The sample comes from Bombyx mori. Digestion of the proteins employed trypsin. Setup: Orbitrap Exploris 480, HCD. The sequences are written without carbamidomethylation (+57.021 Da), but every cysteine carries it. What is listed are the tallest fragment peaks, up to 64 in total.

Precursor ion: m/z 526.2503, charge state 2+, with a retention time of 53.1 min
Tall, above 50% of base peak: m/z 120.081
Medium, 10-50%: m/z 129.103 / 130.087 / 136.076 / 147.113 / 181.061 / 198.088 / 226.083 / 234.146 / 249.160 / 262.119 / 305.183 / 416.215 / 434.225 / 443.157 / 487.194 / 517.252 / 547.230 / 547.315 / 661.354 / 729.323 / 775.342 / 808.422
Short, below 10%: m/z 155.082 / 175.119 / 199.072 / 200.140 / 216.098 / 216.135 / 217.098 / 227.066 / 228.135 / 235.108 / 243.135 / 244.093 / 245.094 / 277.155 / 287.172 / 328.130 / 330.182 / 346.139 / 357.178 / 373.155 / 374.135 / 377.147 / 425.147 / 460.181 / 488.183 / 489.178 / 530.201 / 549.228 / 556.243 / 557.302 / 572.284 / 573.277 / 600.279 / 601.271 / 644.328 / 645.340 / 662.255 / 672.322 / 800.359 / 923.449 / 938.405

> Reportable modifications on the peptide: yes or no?
The answer is no.

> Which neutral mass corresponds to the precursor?
Computed: 1050.486 Da. Method: (m/z − 1.00728) × 2.

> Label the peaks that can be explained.
m/z 175.119: y1 +R
m/z 547.230: y4 +PCD
m/z 662.255: y5 +D
m/z 775.342: y6 +I
m/z 938.405: y7 +Y
m/z 277.155: b2 +IY
m/z 530.201: y4-NH3
m/z 249.160: a2
m/z 136.076: imm(Y)

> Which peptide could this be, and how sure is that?
IYIDPCDR
Certainty: 99%

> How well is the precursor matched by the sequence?
m/z calculated: 526.2475. Resulting error: +5.3 ppm.

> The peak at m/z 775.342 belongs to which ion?
m/z 775.342, ion y6, the last 6 residues (IDPCDR), charge 1+.